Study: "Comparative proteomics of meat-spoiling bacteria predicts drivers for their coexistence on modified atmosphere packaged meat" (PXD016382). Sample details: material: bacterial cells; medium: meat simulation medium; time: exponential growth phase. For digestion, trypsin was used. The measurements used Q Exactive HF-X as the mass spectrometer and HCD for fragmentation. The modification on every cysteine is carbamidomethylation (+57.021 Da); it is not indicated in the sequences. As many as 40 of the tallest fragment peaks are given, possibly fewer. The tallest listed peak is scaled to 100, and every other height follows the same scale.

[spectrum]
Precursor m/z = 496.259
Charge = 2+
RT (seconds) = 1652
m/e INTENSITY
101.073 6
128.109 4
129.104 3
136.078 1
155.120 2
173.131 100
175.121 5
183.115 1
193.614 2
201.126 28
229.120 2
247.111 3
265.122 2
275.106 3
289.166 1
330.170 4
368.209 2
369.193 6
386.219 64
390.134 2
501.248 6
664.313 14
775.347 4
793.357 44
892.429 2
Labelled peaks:
173.131: a2
183.115: b2-H2O
201.126: b2
330.170: y6-NH3++
892.429: y8
Best match: VTDETGLEK
Chance of being right: 90%
PTMs: none
Molecular formula: C41H70N10O18
Monoisotopic mass: 990.4870 Da
Bond coverage: 2 of 8
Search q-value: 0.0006
Measured neutral mass: 990.503 Da